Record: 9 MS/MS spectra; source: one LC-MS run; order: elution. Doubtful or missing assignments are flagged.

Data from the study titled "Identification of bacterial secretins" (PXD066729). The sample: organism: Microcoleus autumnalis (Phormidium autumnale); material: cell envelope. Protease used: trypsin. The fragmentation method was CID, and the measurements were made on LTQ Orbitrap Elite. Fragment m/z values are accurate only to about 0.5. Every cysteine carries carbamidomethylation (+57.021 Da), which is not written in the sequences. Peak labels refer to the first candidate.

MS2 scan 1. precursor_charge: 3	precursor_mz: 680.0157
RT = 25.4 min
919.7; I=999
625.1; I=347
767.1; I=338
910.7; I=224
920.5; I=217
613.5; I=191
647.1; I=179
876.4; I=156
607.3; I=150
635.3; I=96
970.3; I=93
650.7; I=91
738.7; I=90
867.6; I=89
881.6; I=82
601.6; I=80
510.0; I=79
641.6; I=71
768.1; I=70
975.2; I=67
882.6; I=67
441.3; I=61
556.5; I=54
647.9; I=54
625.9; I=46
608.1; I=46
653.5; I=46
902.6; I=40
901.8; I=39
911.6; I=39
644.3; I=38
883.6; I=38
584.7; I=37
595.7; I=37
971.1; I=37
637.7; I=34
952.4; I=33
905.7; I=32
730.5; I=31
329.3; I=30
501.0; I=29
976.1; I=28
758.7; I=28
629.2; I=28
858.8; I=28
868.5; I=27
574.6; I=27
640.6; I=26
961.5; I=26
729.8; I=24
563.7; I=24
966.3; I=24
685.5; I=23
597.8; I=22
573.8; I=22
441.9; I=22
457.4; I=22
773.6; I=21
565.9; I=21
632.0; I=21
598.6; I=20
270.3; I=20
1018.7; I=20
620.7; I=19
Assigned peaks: y3 +PGR = 329.3, y4 +K = 457.4, y5 +V = 556.5, y8 +PVE = 881.6, y9 +H = 1018.7, y11^2 +TE = 625.1, y13^2 +QV = 738.7, y14^2 +G = 767.1, y15^2 +W(diox) = 876.4, y16^2 +S = 919.7, y16^3 = 613.5, y17^2 +T = 970.3, y17^3 = 647.1, y16-18^2 = 910.7
Match: VTSW(diox)GQVTEHPVEVKPGR [strong, 90%]
Error: -1.3 ppm | Bond coverage: 11 of 17 | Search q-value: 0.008 | Observed mass: 2037.025 Da

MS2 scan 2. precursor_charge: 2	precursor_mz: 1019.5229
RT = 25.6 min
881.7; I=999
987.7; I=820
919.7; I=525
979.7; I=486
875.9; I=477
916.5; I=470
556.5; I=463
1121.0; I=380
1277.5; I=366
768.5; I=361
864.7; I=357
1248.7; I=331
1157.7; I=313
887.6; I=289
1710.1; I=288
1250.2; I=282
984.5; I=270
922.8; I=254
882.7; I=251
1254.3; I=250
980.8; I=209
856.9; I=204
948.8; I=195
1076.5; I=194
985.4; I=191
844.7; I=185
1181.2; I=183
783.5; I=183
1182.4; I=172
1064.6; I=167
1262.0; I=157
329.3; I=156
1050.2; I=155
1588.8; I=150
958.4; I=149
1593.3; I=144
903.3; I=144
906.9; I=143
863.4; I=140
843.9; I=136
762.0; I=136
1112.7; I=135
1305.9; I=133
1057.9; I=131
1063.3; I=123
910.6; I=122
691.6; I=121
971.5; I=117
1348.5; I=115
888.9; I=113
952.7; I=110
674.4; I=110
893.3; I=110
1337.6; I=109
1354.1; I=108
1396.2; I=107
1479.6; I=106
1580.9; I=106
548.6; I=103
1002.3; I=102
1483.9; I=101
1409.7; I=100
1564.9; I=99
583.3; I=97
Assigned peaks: y3 +PGR = 329.3, y5 +VK = 556.5, y8 +PVE = 881.7, y11 +TEH = 1248.7, y15^2 = 875.9, y16^2 +S = 919.7, b6 = 691.6, b10 = 1157.7, b15 = 1710.1, y8-17 = 864.7, b6-17 = 674.4, b14-17 = 1564.9, y8 iso1 = 882.7
Match: VTSW(diox)GQVTEHPVEVKPGR [moderate, 80%] / another sequence or form [very weak, 20%]
Observed mass: 2037.031 Da

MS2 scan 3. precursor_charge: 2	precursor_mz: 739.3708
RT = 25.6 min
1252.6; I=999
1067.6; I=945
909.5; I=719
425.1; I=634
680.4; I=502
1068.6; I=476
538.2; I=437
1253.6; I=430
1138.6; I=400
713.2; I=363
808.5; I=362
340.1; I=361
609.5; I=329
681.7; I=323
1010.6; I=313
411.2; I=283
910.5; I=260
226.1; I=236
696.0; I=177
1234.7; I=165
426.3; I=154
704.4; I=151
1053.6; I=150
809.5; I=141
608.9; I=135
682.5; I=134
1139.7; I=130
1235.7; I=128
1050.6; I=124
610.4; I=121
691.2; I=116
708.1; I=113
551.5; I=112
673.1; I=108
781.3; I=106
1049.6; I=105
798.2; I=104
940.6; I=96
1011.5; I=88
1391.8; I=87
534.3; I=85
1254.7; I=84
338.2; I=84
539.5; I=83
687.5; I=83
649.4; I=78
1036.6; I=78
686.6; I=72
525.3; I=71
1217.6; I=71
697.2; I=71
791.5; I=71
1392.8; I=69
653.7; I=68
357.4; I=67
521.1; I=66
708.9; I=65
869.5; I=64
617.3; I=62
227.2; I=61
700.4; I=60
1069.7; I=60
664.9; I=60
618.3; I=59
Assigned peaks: y2 +YR = 338.2, y3 +S = 425.1, y4 +L = 538.2, y5 +A = 609.5, y6 +A = 680.4, y7 +Q = 808.5, y8 +T = 909.5, y9 +T = 1010.6, y10 +G = 1067.6, y10^2 = 534.3, y11 +A = 1138.6, y12 +N = 1252.6, y13^2 +Q = 691.2, b2 +PQ = 226.1, b3 +N = 340.1, b4 +A = 411.2, b9 = 869.5, b10 +A = 940.6, b11 +L = 1053.6, y7-17 = 791.5, y10-18 = 1049.6, y10-17 = 1050.6, y10-18^2 = 525.3, y12-18 = 1234.7, b8-17 = 781.3, b11-17 = 1036.6, y3 iso1 = 426.3, y5 iso1 = 610.4, y7 iso1 = 809.5, y8 iso1 = 910.5, y9 iso1 = 1011.5, y10 iso1 = 1068.6, y11 iso1 = 1139.7, y12-18 iso1 = 1235.7, y12 iso1 = 1253.6
Match: PQNAGTTQAALSYR [very strong, 99%]
Error: -3.4 ppm | Bond coverage: 12 of 13 | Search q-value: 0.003 | Observed mass: 1476.727 Da

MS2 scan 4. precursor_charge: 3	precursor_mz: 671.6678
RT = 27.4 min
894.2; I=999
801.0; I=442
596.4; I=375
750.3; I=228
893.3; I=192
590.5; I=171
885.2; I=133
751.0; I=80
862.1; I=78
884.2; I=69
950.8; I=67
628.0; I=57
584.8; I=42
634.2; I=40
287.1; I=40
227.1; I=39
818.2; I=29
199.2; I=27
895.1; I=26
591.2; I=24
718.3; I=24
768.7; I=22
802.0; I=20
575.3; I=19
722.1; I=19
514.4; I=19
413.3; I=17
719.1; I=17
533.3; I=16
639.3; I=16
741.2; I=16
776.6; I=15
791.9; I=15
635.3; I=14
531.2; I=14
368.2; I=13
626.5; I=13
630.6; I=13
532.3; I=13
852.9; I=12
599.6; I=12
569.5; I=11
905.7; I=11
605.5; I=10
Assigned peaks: y13^2 = 750.3, y14^2 +T = 801.0, y15^2 +W = 894.2, y15^3 = 596.4, y16^2 +L = 950.8, y16^3 = 634.2, b2 +IL = 227.1, b6 = 718.3, y2-17 = 287.1, y15-18^2 = 885.2, y15-18^3 = 590.5, a2 = 199.2
Match: ILWTGM(ox)PHGLDKDQTQ(deam)R [weak, 55%] / ILWTGM(ox)PHGLDKDQ(deam)TQR [weak, 40%]
The site of the modification is ambiguous.
Observed mass: 2011.982 Da

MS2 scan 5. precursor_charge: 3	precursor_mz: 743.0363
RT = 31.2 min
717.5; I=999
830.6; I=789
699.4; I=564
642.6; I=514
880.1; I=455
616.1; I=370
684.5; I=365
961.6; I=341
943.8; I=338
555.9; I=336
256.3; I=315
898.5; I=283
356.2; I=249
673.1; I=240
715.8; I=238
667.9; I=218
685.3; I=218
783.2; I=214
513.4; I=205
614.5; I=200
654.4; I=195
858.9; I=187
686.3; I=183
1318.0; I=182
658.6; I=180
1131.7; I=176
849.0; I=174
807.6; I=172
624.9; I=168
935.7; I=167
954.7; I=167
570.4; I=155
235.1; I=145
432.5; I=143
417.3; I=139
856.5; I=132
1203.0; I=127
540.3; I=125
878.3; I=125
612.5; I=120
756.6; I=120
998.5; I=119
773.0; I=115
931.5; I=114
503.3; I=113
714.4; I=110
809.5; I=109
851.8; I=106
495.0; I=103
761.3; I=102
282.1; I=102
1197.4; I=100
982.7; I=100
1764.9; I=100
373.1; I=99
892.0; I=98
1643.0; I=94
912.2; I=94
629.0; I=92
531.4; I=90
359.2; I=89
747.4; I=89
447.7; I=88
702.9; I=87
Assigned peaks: y3 +QER = 432.5, y4 +V = 531.4, y5 +W = 717.5, y6 +I = 830.6, y7 +L = 943.8, y9 +ST = 1131.7, y10 +A = 1203.0, y11 +D = 1318.0, y15^2 = 878.3, b13^2 = 699.4, b15^2 +IW = 849.0, b16^2 +V = 898.5, y13-18^2 = 783.2, b5-18 = 570.4, b9^2 or y4-18 = 513.4
Match: WTGKN(deam)GQHDASTLIWVQER [moderate, 70%] / WTGKNGQ(deam)HDASTLIWVQER [very weak, 20%]
The site of the modification is ambiguous.
Observed mass: 2226.087 Da

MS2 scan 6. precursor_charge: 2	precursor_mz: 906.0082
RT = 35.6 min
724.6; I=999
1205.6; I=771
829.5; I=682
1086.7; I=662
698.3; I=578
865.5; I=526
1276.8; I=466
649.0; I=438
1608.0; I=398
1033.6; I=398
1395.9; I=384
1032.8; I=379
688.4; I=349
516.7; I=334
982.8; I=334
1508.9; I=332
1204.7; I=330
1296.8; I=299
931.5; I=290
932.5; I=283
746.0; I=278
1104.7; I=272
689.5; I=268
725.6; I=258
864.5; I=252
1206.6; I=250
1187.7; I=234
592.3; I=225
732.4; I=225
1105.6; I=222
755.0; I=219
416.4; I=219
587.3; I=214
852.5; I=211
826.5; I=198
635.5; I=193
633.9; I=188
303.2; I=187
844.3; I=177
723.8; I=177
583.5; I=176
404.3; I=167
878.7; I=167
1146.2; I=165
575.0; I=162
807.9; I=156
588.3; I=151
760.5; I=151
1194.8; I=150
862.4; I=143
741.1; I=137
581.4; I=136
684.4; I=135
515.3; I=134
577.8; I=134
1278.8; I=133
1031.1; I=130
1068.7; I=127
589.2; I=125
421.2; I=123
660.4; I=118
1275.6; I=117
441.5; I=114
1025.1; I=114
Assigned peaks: y3 +VGK = 303.2, y4 +L = 416.4, y7 +PIV = 725.6, y10 +GSL = 982.8, y12 +PD = 1194.8, y14^2 +PR = 724.6, b7 = 829.5, b10 +GSL = 1086.7, b12 +PI = 1296.8, b12^2 = 649.0, b13 +V = 1395.9, b14 +L = 1508.9, b14^2 = 755.0, b15 +V = 1608.0, b10-18 = 1068.7, b12-18 = 1278.8
Match: FSQ(deam)PRPDGSLPIVLVGK [strong, 95%]
Error: +1.6 ppm | Bond coverage: 8 of 16 | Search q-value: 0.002 | Observed mass: 1810.002 Da

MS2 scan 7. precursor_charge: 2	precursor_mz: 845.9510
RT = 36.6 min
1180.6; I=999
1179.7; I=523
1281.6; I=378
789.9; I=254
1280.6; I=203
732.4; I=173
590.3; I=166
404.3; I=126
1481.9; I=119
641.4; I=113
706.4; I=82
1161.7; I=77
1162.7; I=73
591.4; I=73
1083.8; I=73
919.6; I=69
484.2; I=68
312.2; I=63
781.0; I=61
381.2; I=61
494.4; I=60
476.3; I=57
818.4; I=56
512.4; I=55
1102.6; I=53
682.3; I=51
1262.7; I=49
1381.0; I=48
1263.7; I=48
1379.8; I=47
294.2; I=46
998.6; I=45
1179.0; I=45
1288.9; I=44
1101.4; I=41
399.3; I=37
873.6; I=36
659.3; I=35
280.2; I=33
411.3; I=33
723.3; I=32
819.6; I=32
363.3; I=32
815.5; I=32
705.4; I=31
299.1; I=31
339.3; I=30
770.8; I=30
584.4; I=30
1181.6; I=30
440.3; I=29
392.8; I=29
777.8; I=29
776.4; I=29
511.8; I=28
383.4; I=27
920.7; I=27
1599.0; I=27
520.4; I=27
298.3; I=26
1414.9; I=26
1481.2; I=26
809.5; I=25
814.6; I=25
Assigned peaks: y4 = 404.3, y6 +AD = 590.3, y7 +N(deam) = 705.4, y8 +L = 818.4, y9 +T = 919.6, y11 +PY = 1179.7, y12 +T = 1280.6, y13 +V = 1379.8, b3 +LPT = 312.2, b4 +V = 411.3, b5 +T = 512.4, y11-18 = 1161.7, y12-18 = 1262.7, b3-18 = 294.2, b5-18 = 494.4, a4 = 383.4, a5 = 484.2, y8 iso1 = 819.6, y9 iso1 = 920.7, y13 iso1 = 1381.0
Match: LPTVTPYTLN(deam)ADGSLK [strong, 95%]
Error: +2.9 ppm | Bond coverage: 8 of 15 | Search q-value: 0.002 | Observed mass: 1689.887 Da

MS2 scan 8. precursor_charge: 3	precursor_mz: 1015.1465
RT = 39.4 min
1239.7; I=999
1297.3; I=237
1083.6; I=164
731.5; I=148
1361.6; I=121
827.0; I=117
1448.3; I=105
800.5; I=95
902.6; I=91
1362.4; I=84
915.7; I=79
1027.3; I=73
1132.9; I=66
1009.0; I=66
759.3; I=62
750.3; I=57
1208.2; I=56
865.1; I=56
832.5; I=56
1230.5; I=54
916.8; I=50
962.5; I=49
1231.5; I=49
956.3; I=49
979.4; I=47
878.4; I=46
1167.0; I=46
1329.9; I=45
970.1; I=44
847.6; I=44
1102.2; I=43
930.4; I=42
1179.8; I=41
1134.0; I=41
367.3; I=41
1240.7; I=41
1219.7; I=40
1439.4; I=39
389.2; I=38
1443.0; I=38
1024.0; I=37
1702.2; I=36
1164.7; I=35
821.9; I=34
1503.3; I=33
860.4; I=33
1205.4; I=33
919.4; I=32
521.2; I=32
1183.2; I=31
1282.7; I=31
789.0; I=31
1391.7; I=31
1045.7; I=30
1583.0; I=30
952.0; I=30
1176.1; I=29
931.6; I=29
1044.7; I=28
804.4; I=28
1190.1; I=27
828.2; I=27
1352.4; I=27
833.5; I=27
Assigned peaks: y7 = 800.5, y8 +N(deam) = 915.7, y9 +E = 1044.7, y12^2 +RFN = 731.5, y14^2 +SD = 832.5, y18^2 = 1083.6, y21^2 +PNT = 1239.7, y21^3 = 827.0, y22^2 +D = 1297.3, y23^2 +E = 1361.6, b8 = 878.4, b7-18 = 759.3, y8 iso1 = 916.8
Match: GTYEDPNTIEM(ox)LSDRFNEN(deam)DLQLIAK [strong, 85%] / GTYEDPNTIEM(ox)LSDRFNENDLQ(deam)LIAK [very weak, 10%]
The site of the modification is ambiguous.
Error: +1.6 ppm | Bond coverage: 9 of 25 | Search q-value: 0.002 | Observed mass: 3042.418 Da

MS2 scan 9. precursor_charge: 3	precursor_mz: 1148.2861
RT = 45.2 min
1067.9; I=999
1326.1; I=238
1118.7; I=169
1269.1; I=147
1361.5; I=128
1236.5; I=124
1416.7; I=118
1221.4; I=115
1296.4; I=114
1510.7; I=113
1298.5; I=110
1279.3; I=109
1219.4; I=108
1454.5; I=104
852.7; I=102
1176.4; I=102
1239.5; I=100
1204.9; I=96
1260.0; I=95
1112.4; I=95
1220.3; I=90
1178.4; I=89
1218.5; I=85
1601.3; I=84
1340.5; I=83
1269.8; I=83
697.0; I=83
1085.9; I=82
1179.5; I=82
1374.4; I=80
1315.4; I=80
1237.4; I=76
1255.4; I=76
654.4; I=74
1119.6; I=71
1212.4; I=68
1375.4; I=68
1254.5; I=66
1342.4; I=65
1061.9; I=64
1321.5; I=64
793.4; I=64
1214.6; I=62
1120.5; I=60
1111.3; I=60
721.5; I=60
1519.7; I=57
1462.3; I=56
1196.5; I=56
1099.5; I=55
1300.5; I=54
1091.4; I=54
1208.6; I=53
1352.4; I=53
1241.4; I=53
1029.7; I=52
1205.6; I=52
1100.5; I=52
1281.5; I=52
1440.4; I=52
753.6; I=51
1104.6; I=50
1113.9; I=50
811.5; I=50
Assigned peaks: y5 = 654.4, y6 +V = 753.6, y7 +V = 852.7, y11 = 1208.6, y21^2 = 1112.4, y22^2 +Q = 1176.4, y23^2 +G = 1204.9, y24^2 +E = 1269.1, y25^2 +L = 1326.1, y26^2 +A = 1361.5, y31^2 = 1601.3, y31^3 = 1067.9, b8 = 721.5, b13 = 1219.4, b15-18 = 1416.7, b26^2 or y24-18^2 = 1260.0, y28^2 or b30-18^2 = 1454.5, b13 iso1 = 1220.3
Match: GLAPPVSVALEGQSQQAVTVTSLADVAVVHLNDR at M+1 [strong, 85%] / another sequence or form [very weak, 15%]
Bond coverage: 11 of 33 | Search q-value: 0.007 | Observed mass: 3441.836 Da (M+1 peak)